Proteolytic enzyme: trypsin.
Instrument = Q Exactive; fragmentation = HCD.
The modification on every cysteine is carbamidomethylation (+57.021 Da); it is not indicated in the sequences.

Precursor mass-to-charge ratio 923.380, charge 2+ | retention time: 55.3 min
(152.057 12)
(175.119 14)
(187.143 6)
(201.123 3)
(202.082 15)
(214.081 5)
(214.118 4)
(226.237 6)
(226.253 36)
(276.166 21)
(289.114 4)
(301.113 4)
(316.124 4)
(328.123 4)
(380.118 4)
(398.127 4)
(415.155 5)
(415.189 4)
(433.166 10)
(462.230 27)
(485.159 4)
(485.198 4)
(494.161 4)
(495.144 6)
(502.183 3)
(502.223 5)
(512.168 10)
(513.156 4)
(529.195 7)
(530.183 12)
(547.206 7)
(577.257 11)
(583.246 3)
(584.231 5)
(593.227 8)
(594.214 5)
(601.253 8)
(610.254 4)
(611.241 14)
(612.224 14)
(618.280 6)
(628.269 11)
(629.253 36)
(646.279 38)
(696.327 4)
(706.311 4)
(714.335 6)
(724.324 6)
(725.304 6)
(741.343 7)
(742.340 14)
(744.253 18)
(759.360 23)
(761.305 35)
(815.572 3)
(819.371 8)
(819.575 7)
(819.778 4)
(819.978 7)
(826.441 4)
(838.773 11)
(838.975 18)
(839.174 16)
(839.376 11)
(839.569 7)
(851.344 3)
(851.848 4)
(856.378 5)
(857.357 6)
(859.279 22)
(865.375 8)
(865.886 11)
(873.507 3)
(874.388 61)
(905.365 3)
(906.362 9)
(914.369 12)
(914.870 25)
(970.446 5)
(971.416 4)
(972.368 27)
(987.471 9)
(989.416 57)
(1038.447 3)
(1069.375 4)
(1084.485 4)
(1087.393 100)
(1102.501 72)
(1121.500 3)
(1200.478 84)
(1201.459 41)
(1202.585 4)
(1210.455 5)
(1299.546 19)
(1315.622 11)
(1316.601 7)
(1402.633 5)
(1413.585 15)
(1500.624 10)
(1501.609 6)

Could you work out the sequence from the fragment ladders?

The uncharged mass of the precursor at m/z 923.380 (2+) is 1844.745 Da.

The y ladder begins at 19.018 (water plus a proton) and is read from the C-terminus:
y1 175.119: +156.101 = R
y2 276.166: +101.047 = T
y 462.230: +186.064 = a gap consistent with W, or A + D, or E + G
y 577.257: +115.027 = D
y 744.253: +166.996 = S(+79.97)
y 859.279: +115.026 = D
y 972.368: +113.089 = L/I
y 1087.393: +115.025 = D
y 1200.478: +113.085 = L/I
y 1299.546: +99.068 = V
y 1413.585: +114.039 = N
y 1500.624: +87.039 = S
What remains between the final y ion and the whole peptide (MH+)? 345.13 = an open gap

Reading from the N-terminal end, the b series starts at a proton (1.007):
b 433.166: +432.159 = an open gap
b 547.206: +114.040 = N
b 646.279: +99.073 = V
b 759.360: +113.081 = L/I
b 874.388: +115.028 = D
b 987.471: +113.083 = L/I
b 1102.501: +115.030 = D

Reading, N- to C-terminus: {345.13}SNVLDLDS(+79.97)D{186.064}TR (unresolved stretches are given as masses). L is written for L/I.

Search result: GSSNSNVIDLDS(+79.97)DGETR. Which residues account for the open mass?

- GSSN: calculated 345.128, observed 345.13
- GE: calculated 186.064, observed 186.064
The whole peptide comes to 1844.743 Da, against 1844.745 measured.

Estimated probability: 0.99
Peak assignments: 1087.393 (y9), 1200.478 (y10), 1102.501 (b11), 874.388 (b9), 989.416 (y9-H3PO4), 646.279 (b7), 629.253 (b7-NH3), 761.305 (y7-H3PO4), 972.368 (y8), 462.230 (y4), 914.870 (p-NH3++), 759.360 (b8), 859.279 (y7), 276.166 (y2), 1299.546 (y11), 744.253 (y6), 1413.585 (y12), 202.082 (int(SN)), 175.119 (y1), 742.340 (b8-NH3), 530.183 (b6-NH3), 914.369 (p-H2O++), 1315.622 (y12-H3PO4), 628.269 (b7-H2O), 577.257 (y5), 433.166 (b5), 1500.624 (y13), 987.471 (b10), 529.195 (b6-H2O), 547.206 (b6), 857.357 (b9-NH3), 618.280 (a7), 970.446 (b10-NH3), 214.081 (b3-H2O), 415.155 (b5-H2O), 1402.633 (y13-H3PO4), 856.378 (b9-H2O), 1084.485 (b11-H2O), 851.848 (y15++ M+1), 316.124 (int(NSN)), 328.123 (b4-H2O), 214.118 (int(NV)), 289.114 (int(SSN)), 1069.375 (y9-H2O), 851.344 (y15++)